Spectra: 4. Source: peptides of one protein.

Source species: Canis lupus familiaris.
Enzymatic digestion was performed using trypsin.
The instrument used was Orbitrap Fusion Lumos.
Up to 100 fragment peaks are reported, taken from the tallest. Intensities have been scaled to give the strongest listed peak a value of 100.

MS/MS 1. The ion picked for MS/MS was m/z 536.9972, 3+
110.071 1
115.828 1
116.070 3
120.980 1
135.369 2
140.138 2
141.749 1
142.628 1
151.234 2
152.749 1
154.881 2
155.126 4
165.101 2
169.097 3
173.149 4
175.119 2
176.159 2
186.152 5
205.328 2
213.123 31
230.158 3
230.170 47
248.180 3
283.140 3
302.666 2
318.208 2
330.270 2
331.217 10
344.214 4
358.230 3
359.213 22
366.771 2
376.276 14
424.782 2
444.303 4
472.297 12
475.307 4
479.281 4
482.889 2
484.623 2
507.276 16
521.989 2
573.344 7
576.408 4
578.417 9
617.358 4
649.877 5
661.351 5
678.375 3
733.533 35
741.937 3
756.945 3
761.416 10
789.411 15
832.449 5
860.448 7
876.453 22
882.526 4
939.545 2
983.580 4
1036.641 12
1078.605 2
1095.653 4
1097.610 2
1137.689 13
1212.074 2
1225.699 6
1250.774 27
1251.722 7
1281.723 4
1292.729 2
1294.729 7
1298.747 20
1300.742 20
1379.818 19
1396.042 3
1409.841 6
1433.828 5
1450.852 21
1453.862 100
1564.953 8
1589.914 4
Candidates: {"(tmt)-ELTSTDK(tmt)K(tmt)": "99%"}
Matched peaks: cleaved tag at 230.17, a1 at 331.22, b1 at 359.21, y1 at 376.28, y3²⁺ at 424.78, a2 at 444.30, b2 at 472.30, y4²⁺ at 475.31, b3 at 573.34, b7²⁺ at 617.36, y2 at 733.53, b6 at 876.45, y5 at 1036.64, y6 at 1137.69, y7 at 1250.77

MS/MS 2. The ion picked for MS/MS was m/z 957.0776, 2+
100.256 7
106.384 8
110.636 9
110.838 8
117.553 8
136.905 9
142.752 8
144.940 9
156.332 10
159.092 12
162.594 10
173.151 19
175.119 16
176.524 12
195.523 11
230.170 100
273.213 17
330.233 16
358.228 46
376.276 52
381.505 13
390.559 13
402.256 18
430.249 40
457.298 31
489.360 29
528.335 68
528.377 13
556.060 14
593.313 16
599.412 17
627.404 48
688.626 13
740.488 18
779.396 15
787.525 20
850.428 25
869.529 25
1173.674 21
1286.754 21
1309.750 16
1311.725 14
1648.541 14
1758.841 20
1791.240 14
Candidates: {"(tmt)-QVAVLEQENALLK(tmt)": "99%"}
Matched peaks: cleaved tag at 230.17, a1 at 330.23, b1 at 358.23, y1 at 376.28, b2 at 457.30, y2 at 489.36, b3 at 528.34, a4 at 599.41, b4 at 627.40, b5 at 740.49, y5 at 787.53, b6 at 869.53, y8 at 1173.67, y9 at 1286.75

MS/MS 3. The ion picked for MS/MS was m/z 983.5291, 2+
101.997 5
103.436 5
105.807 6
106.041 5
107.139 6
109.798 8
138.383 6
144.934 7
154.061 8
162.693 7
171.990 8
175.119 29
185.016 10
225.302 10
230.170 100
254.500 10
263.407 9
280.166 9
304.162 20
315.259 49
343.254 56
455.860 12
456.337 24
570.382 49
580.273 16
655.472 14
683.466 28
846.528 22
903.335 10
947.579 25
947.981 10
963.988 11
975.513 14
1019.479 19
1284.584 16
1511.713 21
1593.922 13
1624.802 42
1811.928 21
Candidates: {"(tmt)-ILNLYTPVNEFEER": "99%"}
Matched peaks: y1 at 175.12, cleaved tag at 230.17, y2 at 304.16, a1 at 315.26, b1 at 343.25, b2 at 456.34, b3 at 570.38, y4 at 580.27, a4 at 655.47, b4 at 683.47, b5 at 846.53, b6 at 947.58, y8 at 1019.48

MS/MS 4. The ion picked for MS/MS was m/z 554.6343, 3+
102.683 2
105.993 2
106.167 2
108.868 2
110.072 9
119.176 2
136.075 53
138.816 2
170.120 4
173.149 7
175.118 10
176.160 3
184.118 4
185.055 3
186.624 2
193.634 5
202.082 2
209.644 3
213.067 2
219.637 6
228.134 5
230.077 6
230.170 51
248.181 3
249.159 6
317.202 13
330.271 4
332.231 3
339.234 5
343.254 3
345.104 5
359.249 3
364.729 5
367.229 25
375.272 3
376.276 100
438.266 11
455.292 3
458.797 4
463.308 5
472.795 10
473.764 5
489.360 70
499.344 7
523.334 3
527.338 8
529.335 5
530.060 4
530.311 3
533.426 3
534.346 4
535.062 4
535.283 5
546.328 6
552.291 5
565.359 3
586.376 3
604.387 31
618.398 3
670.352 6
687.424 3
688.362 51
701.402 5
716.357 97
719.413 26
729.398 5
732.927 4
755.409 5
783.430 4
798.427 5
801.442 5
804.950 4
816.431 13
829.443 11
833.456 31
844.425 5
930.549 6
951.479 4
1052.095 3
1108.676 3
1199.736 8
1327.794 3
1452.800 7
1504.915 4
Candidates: {"(tmt)-HADYINDDLK(tmt)": "99%"}
Matched peaks: imm. H at 110.07, imm. Y at 136.08, b1²⁺ at 184.12, int ND-CO at 202.08, b2²⁺ at 219.64, int IN at 228.13, int ND at 230.08, cleaved tag at 230.17, a1 at 339.23, int NDD at 345.10, y1-NH3 at 359.25, b1 at 367.23, y1 at 376.28, b2 at 438.27, y2 at 489.36, b3-H2O at 535.28, y3-H2O at 586.38, y3 at 604.39, a4 at 688.36, y4-H2O at 701.40, b4 at 716.36, y4 at 719.41, a5 at 801.44, y5-NH3 at 816.43, b5 at 829.44, y5 at 833.46

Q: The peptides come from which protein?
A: Unconventional myosin-Vb (MYO5B, A0A8P0T007).